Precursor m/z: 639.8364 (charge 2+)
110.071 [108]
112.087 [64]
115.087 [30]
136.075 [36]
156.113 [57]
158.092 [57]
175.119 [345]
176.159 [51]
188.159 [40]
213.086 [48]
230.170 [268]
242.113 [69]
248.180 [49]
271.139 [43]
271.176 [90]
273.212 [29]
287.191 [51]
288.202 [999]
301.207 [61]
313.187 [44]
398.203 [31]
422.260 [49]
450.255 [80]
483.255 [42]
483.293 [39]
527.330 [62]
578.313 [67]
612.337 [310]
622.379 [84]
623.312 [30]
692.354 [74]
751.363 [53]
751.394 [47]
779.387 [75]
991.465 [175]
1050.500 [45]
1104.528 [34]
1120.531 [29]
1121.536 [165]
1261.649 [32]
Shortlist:
1) (tmt)-GYQNSPDLR | near certain, 99%
PTMs: a TMT 6/10/11-plex tag on the N-terminus | Calculated mass: 1277.6567 Da | Precursor mass error: +1.2 ppm | Cleavages seen: 7 of 8 | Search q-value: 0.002 | Protein: Dedicator of cytokinesis protein 7 (NEMVEDRAFT_v1g241086, A7RW14) | Location: 1648-1656 | Residues the ladder does not order: P6-D7
Peak labels: 175.119 [y1], 288.202 [y2], 287.191 [b1], 450.255 [b2], 578.313 [b3], 692.354 [b4], 779.387 [b5], 991.465 [b7], 158.092 [y1-17], 271.176 [y2-17], 483.255 [y4-17], 422.260 [a2], 751.394 [a5], 213.086 [int PD], 112.087 [imm(R-17)], 136.075 [imm(Y)], 230.170 [intact tag]

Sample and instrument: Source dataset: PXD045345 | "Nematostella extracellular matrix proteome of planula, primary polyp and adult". Organism(s): Nematostella vectensis. Conditions of this sample: material: decellularized mesoglea (extracellular matrix). The protease used was trypsin. Run on Q Exactive.